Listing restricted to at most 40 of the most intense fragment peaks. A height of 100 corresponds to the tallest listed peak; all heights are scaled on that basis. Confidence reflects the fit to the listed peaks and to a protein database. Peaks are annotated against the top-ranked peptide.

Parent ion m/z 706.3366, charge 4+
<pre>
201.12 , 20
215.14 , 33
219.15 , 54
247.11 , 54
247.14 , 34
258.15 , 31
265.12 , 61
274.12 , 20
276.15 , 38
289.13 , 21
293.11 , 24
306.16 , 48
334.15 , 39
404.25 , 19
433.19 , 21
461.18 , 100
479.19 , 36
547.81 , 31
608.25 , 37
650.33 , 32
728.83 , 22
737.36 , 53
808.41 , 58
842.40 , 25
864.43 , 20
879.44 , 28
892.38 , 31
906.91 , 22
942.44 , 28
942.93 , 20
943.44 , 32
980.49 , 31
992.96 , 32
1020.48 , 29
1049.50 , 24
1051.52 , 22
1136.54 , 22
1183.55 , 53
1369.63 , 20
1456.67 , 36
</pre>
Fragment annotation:
276.15 y2
404.25 y3
892.38 y7
1020.48 y8
1183.55 y9
1369.63 y10
1456.67 y11
728.83 y11 2+
842.40 y13 2+
906.91 y14 2+
942.44 y15 2+
992.96 y16 2+
1049.50 y17 2+
293.11 b2
479.19 b3
258.15 y2-H2O
461.18 b3-H2O
608.25 b4-H2O
265.12 a2
201.12 int(LS)
215.14 int(LT)
219.15 int(FV-CO)
247.14 int(FV)
274.12 int(SW)
306.16 int(WF-CO)
334.15 int(WF)
What it could be: {"EYWFVLTAENLSWYKDDEEKEK": "99%"}
PTMs: none
Chemical formula: C131H184N28O42
Calculated monoisotopic mass: 2821.3123 Da
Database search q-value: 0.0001
Protein's organism: Mus musculus
Observed mass: 2821.317 Da
Order not shown by the fragments: E1-Y2, F4-V5, N10-L11, D16-E19, E21-K22

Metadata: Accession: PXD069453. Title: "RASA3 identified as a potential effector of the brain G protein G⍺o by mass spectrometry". The sample material stems from Mus musculus. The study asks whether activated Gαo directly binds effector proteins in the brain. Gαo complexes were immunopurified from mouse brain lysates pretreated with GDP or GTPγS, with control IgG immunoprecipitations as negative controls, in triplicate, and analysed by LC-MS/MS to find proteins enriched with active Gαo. The sample: material: whole brain lysate immunoprecipitate; treatment: control IgG IP; extract: gel plug in-gel tryptic digest. Digestion was done with trypsin. Instrument: Q Exactive Plus (fragmentation by HCD).